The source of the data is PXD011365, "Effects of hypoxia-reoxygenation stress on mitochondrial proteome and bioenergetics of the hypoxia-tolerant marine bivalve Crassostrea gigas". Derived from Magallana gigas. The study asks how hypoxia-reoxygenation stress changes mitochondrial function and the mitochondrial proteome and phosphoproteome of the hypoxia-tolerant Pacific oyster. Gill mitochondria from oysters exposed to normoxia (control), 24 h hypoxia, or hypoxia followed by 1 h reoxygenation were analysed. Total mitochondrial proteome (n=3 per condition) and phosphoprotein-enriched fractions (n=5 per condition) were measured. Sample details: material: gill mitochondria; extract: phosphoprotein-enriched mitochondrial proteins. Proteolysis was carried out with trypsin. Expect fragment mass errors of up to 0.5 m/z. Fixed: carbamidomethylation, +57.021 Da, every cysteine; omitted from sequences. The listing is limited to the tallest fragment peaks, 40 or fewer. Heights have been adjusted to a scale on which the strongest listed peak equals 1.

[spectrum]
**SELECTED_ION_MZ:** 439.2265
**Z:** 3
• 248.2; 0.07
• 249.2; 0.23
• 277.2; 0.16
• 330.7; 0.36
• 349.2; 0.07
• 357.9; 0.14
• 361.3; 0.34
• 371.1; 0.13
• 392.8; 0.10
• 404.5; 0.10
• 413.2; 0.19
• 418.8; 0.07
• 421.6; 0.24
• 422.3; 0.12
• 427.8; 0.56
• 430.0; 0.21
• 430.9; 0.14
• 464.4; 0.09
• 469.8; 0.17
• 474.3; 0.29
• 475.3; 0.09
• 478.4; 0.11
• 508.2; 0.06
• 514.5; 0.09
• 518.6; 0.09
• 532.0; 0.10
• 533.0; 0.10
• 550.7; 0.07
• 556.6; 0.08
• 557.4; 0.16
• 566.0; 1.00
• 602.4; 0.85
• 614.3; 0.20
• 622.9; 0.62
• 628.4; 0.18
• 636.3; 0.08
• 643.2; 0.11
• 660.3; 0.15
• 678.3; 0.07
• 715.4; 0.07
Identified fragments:
248.2  y2
361.3  y3
474.3  y4
602.4  y5
508.2  y8(2+)
566.0  y9(2+)
622.9  y10(2+)
421.6  b7(2+)
478.4  b8(2+)
475.3  y4+i
Assignment: ANDHFEQLLTK (prob. 0.99)
Calculated mass: 1314.6568 Da
Error: +0.6 ppm
Explained intensity: 46%
Order not fixed by the main ion series: H4-E6, T10-K11